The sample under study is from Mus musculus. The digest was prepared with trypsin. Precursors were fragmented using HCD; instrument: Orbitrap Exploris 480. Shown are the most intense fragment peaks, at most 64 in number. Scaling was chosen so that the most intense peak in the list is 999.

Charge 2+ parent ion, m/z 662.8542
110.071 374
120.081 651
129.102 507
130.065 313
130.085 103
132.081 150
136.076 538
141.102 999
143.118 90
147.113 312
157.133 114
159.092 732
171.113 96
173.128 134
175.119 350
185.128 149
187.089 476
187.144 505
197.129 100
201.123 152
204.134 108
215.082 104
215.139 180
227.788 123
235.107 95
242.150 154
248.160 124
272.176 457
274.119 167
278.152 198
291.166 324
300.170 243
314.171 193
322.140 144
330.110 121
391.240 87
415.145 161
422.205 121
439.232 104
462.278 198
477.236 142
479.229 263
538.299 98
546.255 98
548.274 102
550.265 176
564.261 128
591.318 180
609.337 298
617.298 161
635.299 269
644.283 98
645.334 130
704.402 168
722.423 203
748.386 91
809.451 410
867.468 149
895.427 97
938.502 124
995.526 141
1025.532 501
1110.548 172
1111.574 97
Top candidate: IWSAYLEAIMK
Estimated confidence: near certain
Lower-ranked matches: none in contention
Formula: C63H97N13O16S
Precursor error: +3.1 ppm
Measured neutral mass: 1323.694 Da
Fragment ions: 129.102 y1-H2O+; 130.085 y1-NH3+; 136.076 immonium Y; 147.113 y1+; 159.092 immonium W; 272.176 a2+; 278.152 y2+; 300.170 b2+; 314.171 int. LEA; 322.140 int. SAY; 391.240 y3+; 462.278 y4+; 477.236 int. AYLE; 591.318 y5+; 704.402 y6+; 867.468 y7+; 938.502 y8+; 1025.532 y9+